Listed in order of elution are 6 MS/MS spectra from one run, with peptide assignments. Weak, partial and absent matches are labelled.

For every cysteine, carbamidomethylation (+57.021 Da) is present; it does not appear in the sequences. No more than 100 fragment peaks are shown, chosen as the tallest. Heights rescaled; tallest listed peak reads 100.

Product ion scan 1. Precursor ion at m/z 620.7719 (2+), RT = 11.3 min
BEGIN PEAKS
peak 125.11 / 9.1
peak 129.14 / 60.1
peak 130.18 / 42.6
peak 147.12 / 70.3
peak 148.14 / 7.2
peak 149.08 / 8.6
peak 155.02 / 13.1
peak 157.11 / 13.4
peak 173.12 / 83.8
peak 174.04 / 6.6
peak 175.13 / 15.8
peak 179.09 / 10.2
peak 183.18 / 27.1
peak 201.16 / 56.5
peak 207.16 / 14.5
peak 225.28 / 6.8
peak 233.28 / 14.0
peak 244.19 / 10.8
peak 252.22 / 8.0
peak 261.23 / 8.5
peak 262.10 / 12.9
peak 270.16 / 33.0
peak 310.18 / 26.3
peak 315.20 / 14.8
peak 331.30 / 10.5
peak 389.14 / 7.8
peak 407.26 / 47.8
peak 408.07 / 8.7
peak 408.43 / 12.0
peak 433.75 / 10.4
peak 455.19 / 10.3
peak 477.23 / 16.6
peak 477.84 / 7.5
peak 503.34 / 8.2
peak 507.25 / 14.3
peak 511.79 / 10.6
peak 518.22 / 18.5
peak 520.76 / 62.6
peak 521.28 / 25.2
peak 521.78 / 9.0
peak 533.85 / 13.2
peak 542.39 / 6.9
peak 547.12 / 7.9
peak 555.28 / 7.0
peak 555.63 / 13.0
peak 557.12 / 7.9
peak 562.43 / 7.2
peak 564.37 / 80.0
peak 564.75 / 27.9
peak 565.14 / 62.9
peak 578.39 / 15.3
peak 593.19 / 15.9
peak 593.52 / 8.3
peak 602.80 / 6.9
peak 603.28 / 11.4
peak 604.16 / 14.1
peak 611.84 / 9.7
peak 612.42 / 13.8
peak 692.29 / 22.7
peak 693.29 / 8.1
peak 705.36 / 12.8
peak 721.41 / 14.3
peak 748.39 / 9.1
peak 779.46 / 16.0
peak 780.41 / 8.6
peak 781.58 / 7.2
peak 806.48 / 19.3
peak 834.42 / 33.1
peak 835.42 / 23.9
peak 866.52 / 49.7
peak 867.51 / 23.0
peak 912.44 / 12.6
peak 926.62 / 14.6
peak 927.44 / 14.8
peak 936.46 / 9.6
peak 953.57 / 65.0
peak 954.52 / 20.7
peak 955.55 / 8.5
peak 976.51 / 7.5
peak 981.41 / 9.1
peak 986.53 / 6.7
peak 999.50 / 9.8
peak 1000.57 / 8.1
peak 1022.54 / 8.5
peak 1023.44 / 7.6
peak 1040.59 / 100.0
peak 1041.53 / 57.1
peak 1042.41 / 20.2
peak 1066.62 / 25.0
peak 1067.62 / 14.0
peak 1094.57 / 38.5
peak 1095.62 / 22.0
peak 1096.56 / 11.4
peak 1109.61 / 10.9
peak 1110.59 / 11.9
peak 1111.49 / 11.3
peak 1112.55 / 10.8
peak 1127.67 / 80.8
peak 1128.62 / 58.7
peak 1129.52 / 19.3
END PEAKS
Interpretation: EAETGSTMETGK
Chance of being right: 0.35
Identified fragments: y1+ = 147.12 | y10+ = 1040.59 | y10++ = 520.76 | b2+ = 201.16 | b9+ = 936.46 | b11+ = 1094.57 | y1-H2O+ = 129.14 | y10-H2O+ = 1022.54 | b2-H2O+ = 183.18 | b6-H2O+ = 557.12 | a2+ = 173.12 | p-H2O++ = 611.84 | y10+ iso1 = 1041.53 | b11+ iso1 = 1095.62

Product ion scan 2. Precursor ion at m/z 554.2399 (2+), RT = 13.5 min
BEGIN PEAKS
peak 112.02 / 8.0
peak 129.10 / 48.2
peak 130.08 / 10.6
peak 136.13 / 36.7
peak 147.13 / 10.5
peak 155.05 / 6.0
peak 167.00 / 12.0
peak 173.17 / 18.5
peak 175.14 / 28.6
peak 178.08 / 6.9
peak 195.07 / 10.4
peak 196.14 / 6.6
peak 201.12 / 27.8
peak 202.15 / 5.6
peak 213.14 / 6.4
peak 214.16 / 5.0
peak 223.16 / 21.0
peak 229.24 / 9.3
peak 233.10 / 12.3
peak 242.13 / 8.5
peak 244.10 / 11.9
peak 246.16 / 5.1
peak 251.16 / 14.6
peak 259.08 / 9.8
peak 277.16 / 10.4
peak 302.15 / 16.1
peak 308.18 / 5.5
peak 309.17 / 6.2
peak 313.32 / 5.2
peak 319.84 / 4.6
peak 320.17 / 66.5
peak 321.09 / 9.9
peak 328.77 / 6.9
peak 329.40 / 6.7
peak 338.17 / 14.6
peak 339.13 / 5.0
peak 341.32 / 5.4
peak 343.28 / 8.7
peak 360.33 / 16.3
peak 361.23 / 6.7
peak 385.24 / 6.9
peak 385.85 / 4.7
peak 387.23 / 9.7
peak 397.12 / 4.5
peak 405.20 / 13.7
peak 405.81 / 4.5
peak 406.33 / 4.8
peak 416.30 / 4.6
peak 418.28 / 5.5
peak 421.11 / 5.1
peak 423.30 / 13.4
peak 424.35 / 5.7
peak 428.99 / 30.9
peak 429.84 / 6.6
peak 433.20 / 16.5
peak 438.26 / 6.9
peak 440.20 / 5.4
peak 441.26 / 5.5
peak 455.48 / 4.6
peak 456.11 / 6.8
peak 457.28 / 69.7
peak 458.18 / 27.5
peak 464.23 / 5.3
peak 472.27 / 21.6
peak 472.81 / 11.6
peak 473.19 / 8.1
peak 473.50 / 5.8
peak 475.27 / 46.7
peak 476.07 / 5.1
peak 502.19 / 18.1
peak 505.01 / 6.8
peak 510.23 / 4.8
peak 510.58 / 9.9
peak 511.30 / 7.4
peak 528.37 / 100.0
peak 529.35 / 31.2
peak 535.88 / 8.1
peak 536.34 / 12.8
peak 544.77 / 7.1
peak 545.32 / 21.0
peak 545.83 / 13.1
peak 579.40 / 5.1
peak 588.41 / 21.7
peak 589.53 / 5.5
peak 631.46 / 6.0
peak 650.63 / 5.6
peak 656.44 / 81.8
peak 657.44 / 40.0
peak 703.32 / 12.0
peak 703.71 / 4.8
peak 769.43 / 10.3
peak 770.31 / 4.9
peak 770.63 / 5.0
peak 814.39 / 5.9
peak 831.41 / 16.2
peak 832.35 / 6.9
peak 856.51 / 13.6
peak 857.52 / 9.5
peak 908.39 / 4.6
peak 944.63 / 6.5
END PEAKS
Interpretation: EM[Oxidation]QDLGGGER
Chance of being right: 0.95
Monoisotopic mass: 1106.4662 Da
Bonds covered: 6 of 9
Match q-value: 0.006
Identified fragments: y1+ = 175.14 | y4+ = 418.28 | y5+ = 475.27 | y6+ = 588.41 | y7+ = 703.32 | y8+ = 831.41 | b2+ = 277.16 | b3+ = 405.20 | y8-NH3+ = 814.39 | b2-H2O+ = 259.08 | b3-H2O+ = 387.23 | b4-H2O+ = 502.19 | y3-H2O+ or y7-H2O++ = 343.28 | p-H2O++ = 545.32 | y5+ iso1 = 476.07 | y6+ iso1 = 589.53 | y8+ iso1 = 832.35

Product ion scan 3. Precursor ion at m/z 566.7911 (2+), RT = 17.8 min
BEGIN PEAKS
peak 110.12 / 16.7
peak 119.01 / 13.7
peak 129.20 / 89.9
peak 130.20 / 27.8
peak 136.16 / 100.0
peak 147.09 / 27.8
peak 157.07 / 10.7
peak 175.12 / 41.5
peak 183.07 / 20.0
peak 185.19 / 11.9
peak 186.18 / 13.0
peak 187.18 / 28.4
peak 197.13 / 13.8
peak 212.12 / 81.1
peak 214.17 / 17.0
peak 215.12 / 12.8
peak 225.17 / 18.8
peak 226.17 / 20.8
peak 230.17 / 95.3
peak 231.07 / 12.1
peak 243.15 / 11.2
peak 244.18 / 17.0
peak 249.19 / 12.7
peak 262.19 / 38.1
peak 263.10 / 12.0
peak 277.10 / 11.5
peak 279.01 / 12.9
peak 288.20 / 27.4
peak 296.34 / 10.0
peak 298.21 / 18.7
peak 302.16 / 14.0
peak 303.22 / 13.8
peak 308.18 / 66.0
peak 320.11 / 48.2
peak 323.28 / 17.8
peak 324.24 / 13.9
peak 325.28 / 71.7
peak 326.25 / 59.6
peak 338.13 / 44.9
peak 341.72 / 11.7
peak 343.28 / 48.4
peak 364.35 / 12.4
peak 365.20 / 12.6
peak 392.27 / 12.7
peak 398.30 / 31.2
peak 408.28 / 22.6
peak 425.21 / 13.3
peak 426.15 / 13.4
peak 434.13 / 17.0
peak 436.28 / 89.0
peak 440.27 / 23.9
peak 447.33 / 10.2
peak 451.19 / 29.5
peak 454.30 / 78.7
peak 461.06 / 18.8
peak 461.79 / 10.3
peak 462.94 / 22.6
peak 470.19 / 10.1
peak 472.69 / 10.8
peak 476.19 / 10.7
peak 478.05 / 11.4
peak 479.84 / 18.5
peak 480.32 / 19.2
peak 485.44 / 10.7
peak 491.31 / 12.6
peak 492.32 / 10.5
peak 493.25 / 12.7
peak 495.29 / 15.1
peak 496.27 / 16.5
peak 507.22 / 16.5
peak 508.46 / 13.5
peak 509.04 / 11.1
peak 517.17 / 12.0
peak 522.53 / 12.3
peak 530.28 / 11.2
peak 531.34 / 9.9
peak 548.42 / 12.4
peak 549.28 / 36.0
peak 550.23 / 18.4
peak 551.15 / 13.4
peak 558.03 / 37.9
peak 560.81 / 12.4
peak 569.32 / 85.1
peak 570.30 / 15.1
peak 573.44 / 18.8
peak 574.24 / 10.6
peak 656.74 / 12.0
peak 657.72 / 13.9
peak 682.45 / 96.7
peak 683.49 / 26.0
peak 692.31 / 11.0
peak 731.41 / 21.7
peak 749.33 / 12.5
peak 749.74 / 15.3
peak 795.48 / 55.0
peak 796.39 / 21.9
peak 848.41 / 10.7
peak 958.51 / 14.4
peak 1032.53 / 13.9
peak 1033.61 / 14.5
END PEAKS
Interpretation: SSYLIEHQR
Chance of being right: 0.98
Monoisotopic mass: 1131.5673 Da
Bonds covered: 5 of 8
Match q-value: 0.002
Identified fragments: y2+ = 303.22 | y3+ = 440.27 | y4+ = 569.32 | y5+ = 682.45 | y5++ = 341.72 | y6+ = 795.48 | y6++ = 398.30 | b3+ = 338.13 | b4+ = 451.19 | b2-H2O+ = 157.07 | b3-H2O+ = 320.11 | a2+ = 147.09 | y1+ or b2+ = 175.12 | y7++ or b8++ = 479.84 | y7+ or b8+ = 958.51 | p-H2O++ = 558.03 | imm. H = 110.12 | imm. Y = 136.16 | y4+ iso1 = 570.30 | y5+ iso1 = 683.49 | y6+ iso1 = 796.39

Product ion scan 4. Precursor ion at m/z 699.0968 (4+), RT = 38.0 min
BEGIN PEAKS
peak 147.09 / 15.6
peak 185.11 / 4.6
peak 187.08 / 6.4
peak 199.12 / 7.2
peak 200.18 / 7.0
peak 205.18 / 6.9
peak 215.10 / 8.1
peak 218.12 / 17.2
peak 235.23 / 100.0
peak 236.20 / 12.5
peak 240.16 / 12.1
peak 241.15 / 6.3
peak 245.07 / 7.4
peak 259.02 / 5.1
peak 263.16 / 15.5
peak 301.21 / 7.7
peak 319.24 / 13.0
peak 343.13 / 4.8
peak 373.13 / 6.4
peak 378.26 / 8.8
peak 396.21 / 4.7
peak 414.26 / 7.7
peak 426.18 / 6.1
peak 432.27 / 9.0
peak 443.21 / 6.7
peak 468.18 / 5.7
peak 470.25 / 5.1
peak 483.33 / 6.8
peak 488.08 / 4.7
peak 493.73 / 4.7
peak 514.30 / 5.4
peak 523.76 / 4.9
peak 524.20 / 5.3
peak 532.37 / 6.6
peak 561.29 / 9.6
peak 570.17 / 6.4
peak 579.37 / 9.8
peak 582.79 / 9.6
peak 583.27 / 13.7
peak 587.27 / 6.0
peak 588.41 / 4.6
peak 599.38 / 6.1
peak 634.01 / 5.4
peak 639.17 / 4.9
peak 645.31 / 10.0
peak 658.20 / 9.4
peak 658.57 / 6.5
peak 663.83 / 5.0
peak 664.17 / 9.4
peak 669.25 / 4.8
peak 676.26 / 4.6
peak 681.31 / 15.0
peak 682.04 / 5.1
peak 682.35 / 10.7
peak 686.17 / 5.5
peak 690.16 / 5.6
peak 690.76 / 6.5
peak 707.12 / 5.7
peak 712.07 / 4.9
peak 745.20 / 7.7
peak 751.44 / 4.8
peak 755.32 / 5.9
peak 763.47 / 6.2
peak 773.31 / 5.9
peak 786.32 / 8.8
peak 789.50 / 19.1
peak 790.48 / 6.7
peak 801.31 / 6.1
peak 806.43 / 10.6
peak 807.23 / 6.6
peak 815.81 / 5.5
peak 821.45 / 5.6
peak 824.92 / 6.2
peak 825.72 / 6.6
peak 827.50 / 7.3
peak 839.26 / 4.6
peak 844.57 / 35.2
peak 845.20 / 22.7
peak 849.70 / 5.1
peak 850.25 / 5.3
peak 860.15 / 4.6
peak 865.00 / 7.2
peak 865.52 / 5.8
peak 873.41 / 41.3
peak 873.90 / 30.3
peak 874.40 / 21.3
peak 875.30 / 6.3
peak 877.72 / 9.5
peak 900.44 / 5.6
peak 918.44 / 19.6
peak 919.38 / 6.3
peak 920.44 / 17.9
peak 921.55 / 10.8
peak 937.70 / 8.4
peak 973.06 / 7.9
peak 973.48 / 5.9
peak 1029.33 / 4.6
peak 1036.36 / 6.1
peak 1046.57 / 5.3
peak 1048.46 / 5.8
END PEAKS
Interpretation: YVDEKDVAKPSEEEQKELDEITAK
Chance of being right: 0.99
Monoisotopic mass: 2792.3604 Da
Bonds covered: 15 of 23
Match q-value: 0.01
Identified fragments: y1+ = 147.09 | y2+ = 218.12 | y3+ = 319.24 | y4+ = 432.27 | y5+ = 561.29 | y7+ = 789.50 | y8+ = 918.44 | y9+ = 1046.57 | y14++ = 824.92 | y15++ = 873.41 | y15+++ = 582.79 | y16++ = 937.70 | y17++ = 973.06 | y21+++ = 806.43 | y22+++ = 844.57 | b2+ = 263.16 | b3+ = 378.26 | b8+ = 920.44 | b9+ = 1048.46 | b12++ = 681.31 | y3-H2O+ = 301.21 | y4-H2O+ = 414.26 | y8-H2O+ = 900.44 | b2-H2O+ = 245.07 | a2+ = 235.23 | y7+ iso1 = 790.48 | y8+ iso1 = 919.38 | b8+ iso1 = 921.55

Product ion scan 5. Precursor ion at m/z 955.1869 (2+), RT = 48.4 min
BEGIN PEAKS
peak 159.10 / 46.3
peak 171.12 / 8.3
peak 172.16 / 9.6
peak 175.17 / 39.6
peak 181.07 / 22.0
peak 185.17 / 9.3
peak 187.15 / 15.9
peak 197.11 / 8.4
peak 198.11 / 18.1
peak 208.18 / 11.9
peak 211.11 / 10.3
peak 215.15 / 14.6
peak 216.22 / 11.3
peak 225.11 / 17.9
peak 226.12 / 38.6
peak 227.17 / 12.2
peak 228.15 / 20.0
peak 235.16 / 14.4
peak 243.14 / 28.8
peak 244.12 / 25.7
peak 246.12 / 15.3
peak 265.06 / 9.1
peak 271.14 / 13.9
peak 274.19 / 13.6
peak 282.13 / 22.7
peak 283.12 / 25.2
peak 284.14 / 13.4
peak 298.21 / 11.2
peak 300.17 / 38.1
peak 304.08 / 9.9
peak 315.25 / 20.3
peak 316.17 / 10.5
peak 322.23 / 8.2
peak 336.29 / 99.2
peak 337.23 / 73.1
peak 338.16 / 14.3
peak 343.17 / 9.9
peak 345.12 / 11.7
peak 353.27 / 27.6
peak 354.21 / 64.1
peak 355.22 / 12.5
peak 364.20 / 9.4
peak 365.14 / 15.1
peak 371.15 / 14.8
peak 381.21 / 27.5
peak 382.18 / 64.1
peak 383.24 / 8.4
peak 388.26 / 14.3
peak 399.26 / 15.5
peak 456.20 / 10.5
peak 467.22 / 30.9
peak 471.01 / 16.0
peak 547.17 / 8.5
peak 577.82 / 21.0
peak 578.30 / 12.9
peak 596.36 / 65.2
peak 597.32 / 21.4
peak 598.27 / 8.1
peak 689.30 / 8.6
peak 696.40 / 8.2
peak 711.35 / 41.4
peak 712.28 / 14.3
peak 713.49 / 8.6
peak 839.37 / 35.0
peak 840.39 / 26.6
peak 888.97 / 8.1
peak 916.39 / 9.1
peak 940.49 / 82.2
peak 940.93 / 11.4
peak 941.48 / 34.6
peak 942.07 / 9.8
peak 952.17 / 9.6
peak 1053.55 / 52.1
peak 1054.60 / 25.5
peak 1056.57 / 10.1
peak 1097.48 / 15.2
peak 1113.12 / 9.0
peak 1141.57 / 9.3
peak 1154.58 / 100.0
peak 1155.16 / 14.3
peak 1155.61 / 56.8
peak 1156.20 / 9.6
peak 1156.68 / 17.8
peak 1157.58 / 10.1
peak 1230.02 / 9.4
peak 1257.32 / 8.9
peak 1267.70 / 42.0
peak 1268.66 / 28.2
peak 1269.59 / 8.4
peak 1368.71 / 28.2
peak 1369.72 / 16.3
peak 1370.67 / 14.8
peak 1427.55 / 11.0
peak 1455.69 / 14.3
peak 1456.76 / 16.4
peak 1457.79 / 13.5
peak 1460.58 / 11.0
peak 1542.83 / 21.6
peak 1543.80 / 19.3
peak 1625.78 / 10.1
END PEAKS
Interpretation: not identified

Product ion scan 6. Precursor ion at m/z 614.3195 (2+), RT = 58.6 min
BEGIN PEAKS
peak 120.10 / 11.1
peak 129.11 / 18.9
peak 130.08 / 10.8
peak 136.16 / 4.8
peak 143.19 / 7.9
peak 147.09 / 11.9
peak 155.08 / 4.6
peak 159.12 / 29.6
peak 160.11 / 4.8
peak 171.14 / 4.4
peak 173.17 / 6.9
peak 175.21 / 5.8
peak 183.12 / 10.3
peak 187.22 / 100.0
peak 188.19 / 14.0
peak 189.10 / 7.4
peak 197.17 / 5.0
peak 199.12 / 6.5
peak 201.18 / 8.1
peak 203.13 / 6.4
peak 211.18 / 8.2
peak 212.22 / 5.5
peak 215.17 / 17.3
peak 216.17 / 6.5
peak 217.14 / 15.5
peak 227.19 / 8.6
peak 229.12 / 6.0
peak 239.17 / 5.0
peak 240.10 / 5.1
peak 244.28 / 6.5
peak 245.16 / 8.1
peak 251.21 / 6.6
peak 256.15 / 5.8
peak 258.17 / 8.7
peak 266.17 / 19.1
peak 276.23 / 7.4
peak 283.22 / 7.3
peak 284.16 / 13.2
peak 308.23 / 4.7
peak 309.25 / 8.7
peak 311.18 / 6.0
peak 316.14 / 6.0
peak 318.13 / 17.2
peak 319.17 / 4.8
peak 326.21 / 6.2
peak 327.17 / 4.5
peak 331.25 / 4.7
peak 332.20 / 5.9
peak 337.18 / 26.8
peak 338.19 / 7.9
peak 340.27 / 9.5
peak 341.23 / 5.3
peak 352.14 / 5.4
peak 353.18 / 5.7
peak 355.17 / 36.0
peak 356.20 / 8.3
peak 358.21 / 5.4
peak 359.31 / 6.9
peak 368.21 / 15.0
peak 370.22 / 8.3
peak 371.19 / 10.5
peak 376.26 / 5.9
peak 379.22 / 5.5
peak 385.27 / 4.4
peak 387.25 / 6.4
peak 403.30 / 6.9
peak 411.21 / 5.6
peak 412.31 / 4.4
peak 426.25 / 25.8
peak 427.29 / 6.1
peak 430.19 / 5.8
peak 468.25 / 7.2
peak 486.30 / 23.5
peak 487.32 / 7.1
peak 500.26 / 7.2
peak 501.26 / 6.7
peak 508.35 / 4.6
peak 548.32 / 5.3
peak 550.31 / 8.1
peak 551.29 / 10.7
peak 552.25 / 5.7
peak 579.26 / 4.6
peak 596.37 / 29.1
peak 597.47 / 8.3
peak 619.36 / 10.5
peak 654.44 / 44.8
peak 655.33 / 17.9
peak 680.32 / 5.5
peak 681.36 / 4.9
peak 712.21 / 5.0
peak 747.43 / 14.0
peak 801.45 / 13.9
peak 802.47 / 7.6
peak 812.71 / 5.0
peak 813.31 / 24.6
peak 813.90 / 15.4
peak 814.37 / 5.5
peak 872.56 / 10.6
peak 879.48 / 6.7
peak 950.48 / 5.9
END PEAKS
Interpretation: not identified

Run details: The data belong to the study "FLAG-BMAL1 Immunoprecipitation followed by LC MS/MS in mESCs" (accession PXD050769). Species sampled: Mus musculus. Recorded for this sample: strain: embryonic stem cells; material: nuclear extract; genotype: FLAG-BMAL1 expressing; treatment: anti-FLAG immunoprecipitation; extract: anti-FLAG pull-down, on-bead tryptic digest. Digest: trypsin. Recorded with HCD fragmentation (instrument: LTQ Orbitrap). Fragment masses are of low resolution, good to about 0.5 m/z.